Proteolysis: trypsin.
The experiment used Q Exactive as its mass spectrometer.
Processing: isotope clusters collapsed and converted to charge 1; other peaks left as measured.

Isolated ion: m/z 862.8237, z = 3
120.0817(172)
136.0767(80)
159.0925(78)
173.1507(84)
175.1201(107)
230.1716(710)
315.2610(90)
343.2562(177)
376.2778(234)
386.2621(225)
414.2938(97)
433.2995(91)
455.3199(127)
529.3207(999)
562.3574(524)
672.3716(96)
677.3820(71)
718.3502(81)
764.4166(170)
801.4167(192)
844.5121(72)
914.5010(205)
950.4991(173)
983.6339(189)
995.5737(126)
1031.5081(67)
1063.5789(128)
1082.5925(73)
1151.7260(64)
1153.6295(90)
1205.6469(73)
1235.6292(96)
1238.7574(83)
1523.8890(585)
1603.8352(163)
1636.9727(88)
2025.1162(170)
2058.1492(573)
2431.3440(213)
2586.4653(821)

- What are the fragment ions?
  y1 +K[TMT6plex] at 376.2778 | y2 +W at 562.3574 | y3 +D at 677.3820 | y4 +S at 764.4166 | y5 +W at 950.4991 | y6 +I at 1063.5789 | y8 +GD at 1235.6292 | y12 at 1603.8352 | y14 +PK[TMT6plex] at 2058.1492 | b1 +[TMT6plex]-L at 343.2562 | b2 +A at 414.2938 | b3 +D at 529.3207 | b5 +PK[TMT6plex] at 983.6339 | b7 +PA at 1151.7260 | b8 +S at 1238.7574 | b11 +LGD at 1523.8890 | b12 +I at 1636.9727 | b15 +WSD at 2025.1162 | a1 at 315.2610 | parent at 2586.4653 | PK[TMT6plex] internal at 455.3199 | immonium W at 159.0925 | intact tag at 230.1716

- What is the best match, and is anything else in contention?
  [TMT6plex]-LADPK[TMT6plex]PASLGDIWSDWK[TMT6plex]
Assignment confidence: confident, 99%
Could also be: none close

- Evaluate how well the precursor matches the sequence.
  We calculate m/z 862.8227, so the error is +1.2 ppm.

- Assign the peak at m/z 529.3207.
  m/z: 529.3207 | Ion: b3 | Description: the first 3 residues (LAD), charge 1+

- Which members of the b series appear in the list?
  b1, b2, b3, b5, b7, b8, b11, b12 and b15.

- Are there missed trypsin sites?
  No site was missed.